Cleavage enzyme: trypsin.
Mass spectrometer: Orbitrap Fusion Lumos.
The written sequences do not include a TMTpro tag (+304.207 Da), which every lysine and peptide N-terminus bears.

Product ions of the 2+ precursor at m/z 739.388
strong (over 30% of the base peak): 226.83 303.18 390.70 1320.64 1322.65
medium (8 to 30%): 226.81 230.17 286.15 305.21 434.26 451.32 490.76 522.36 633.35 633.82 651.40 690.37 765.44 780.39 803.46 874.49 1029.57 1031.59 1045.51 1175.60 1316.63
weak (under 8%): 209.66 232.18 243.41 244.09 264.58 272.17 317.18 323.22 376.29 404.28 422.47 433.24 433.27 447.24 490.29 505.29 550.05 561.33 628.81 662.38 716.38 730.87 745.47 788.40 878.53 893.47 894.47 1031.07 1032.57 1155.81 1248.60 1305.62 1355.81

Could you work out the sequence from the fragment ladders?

A precursor at m/z 739.388 with charge 2+ means a neutral mass of 1476.761 Da.

y series read C-terminus first; origin at water plus a proton (19.018):
y2 303.18: +284.16 = a gap, perhaps Q + R
y? 788.40: +485.22 = a gap, not read here
y? 1045.51: +257.11 = a gap, perhaps A + W, or E + Q
From the last y ion to the whole peptide (MH+): 432.26 = Q with the terminal +304.21

Reading from the N-terminal end, the b series starts at a proton (1.007):
b1 433.27: +432.26 = Q with the terminal +304.21
b2 490.29: +57.02 = G
b3 561.33: +71.04 = A
b4 690.37: +129.04 = E
b5 803.46: +113.09 = L/I
b6 874.49: +71.03 = A
b8 1175.60: +301.11 = a gap, perhaps D + W
Beyond the last b ion, up to the whole peptide (MH+, less water): 284.16 = a gap, perhaps Q + R

Combined: QGAELA<301.11><284.16>. These steps give only the mass of each gap. Each L may be isoleucine.

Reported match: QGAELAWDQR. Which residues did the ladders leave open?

301.11 = WD (calculated 301.106)
284.16 = QR (calculated 284.160)
Peptide mass: 1476.765 Da (calculated).

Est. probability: 99%
Marked peaks: 303.18 [y2], 1175.60 [b8], 690.37 [b4], 874.49 [b6], 803.46 [b5], 1045.51 [y9], 305.21 [tag ion], 286.15 [y2-NH3], 561.33 [b3], 433.27 [b1], 730.87 [precursor-NH3^2+], 788.40 [y6], 662.38 [a4], 490.29 [b2]